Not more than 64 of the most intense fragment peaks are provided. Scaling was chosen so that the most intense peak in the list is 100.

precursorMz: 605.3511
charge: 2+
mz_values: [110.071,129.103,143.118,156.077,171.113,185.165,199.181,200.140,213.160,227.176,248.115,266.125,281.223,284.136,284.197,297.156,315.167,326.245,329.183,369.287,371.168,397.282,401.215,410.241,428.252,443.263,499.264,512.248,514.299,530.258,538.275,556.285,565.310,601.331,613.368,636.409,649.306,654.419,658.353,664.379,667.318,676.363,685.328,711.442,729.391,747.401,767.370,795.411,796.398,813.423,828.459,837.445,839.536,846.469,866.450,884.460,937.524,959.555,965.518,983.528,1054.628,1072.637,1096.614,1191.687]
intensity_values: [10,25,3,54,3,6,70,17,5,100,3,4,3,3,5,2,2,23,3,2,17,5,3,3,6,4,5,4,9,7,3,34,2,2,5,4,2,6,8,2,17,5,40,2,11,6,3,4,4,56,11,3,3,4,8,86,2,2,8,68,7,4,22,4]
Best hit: LLVAKEGKSQH
Confidence: very high, 99%
Elemental formula: C53H92N16O16; Theoretical neutral mass: 1208.6877 Da; Precursor mass error: -0.1 ppm; Explained intensity: 85%; Cleavages seen: 10 of 10; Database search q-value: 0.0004; Order taken from the database: none
Assignments:
110.071 imm(H)
143.118 internal VA-CO
156.077 y1
171.113 internal VA
185.165 internal LV-CO
199.181 a2
200.140 internal AK
213.160 internal LV
227.176 b2
266.125 y2-H2O
284.136 y2
284.197 internal LVA
297.156 internal KEG-H2O
315.167 internal KEG
326.245 b3
329.183 internal AKE
369.287 a4
371.168 y3
397.282 b4
401.215 internal GKSQ
428.252 internal VAKE
443.263 internal KEGK
499.264 y4
538.275 y5-H2O
556.285 y5
636.409 b6-H2O
654.419 b6
667.318 y6-H2O
685.328 y6
711.442 b7
795.411 y7-H2O
796.398 y7-NH3
813.423 y7
839.536 b8
866.450 y8-H2O
884.460 y8
965.518 y9-H2O
983.528 y9
1054.628 b10
1096.614 y10

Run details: This one is from Caenorhabditis elegans. Experimental condition: strain: syp-4::ha(ie29); gfp::cosa-1(meIs8); genotype: HA-tagged SYP-4, GFP-tagged COSA-1; material: meiotic nuclei from germline; time: young adult (48 hours after L1); medium: peptone-enriched nematode growth medium with E. coli OP50; treatment: bait: anti-HA antibody (SYP-4::HA); extract: anti-HA immunoprecipitation, in-gel digestion. The digestion used chymotrypsin.